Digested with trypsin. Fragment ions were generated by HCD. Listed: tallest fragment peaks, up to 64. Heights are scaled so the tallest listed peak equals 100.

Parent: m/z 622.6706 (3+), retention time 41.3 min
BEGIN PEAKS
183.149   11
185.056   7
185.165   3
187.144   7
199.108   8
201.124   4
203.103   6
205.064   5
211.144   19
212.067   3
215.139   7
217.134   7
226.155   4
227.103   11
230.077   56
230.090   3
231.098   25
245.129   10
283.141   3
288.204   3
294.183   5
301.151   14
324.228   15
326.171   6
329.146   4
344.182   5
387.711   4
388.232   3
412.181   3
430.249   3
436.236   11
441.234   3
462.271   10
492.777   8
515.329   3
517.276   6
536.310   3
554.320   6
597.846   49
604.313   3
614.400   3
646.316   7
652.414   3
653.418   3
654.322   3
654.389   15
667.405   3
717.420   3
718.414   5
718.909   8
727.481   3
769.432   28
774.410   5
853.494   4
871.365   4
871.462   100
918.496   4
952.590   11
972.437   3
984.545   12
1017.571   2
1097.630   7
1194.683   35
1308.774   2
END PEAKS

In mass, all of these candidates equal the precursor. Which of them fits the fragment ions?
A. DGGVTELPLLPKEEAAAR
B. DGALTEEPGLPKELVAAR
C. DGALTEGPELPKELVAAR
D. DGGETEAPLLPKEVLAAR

The answer is A. How many b and y ions match? 17 for A, 0 for B, 0 for C and 1 for D.

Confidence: secure, 99%
Peak labels: 871.46 = y8+, 230.08 = b3+, 597.85 = y11++, 1194.68 = y11+, 769.43 = y14++, 231.10 = int(TE), 211.14 = int(LP), 654.39 = y12++, 324.23 = int(LPL), 301.15 = a4+, 984.55 = y9+, 183.15 = int(LP-CO), 436.24 = y8++, 718.91 = y13++, 492.78 = y9++, 1097.63 = y10+, 646.32 = y6+, 517.28 = y5+, 326.17 = int(TEL-H2O), 203.10 = int(TE-CO), 344.18 = int(TEL), 774.41 = y7+, 201.12 = int(VT), 226.16 = int(PK), 329.15 = b4+, 387.71 = y7++, 441.23 = int(TELP), 388.23 = y4+, 412.18 = b5-H2O+, 212.07 = b3-H2O+